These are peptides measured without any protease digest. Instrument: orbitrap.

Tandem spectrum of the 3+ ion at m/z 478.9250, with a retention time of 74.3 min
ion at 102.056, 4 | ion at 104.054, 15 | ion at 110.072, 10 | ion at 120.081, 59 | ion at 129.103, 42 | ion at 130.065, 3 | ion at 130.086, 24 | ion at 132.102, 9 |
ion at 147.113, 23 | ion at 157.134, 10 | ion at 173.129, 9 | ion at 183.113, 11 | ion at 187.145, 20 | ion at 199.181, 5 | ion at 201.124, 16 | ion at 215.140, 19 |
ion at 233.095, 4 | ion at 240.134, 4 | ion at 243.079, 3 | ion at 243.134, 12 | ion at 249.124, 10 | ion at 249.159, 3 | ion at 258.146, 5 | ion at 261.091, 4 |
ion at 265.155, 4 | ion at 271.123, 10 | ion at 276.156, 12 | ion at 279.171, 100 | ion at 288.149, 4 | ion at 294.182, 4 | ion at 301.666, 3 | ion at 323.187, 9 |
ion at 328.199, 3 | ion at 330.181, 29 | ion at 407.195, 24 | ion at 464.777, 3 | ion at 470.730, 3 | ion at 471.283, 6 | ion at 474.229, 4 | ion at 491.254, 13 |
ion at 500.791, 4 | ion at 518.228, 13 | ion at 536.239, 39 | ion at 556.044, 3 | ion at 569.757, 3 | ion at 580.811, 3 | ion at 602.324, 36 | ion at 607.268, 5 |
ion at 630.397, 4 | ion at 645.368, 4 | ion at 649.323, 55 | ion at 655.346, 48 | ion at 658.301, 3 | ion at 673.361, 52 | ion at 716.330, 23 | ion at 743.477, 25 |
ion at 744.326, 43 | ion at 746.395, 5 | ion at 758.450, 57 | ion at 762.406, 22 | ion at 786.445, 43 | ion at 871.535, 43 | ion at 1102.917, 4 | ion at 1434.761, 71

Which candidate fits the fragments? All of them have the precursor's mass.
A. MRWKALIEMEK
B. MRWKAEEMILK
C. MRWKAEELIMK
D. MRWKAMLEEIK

The answer is A, MRWKALIEMEK. b and y ions with a match: 12 for A, 8 for B, 7 for C and 7 for D.

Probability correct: 99%
Peak assignments:
102.056,imm. E
104.054,imm. M
129.103,y1-H2O
130.086,y1-NH3
147.113,y1
258.146,y2-H2O
271.123,b2-NH3
276.156,y2
288.149,b2
301.666,b4(2+)
407.195,y3
471.283,internal RWK
474.229,b3
518.228,y4-H2O
536.239,y4
602.324,b4
645.368,a5
649.323,y5
655.346,b5-H2O
673.361,b5
758.450,a6
762.406,y6
786.445,b6
1434.761,p